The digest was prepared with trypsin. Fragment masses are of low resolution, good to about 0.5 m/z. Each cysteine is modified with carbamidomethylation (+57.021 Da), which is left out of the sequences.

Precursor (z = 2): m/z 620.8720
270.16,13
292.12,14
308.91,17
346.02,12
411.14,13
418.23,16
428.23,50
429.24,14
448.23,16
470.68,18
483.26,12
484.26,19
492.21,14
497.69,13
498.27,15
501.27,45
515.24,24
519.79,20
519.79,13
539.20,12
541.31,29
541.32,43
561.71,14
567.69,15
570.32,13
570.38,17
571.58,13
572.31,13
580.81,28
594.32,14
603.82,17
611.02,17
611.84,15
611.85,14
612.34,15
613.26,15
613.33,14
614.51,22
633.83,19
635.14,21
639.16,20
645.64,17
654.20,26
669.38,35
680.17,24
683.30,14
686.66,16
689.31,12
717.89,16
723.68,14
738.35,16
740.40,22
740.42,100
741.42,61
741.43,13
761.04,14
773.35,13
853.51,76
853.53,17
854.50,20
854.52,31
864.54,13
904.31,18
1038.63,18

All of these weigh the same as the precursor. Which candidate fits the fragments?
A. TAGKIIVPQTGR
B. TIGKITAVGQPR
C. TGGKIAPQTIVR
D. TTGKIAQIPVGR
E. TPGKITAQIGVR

D; TTGKIAQIPVGR. How many b and y ions match? 2 for A, 2 for B, 4 for C, 10 for D and 6 for E.

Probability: 99%
Interpreted peaks:
428.23 → y4
429.24 → y4 isotope
483.26 → b5-H2O
484.26 → b5-NH3
501.27 → b5
519.79 → y10(2+)
541.32 → y5
570.38 → y11(2+)
572.31 → b6
669.38 → y6
683.30 → b7-NH3
740.42 → y7
741.42 → y7 isotope
853.51 → y8
1038.63 → y10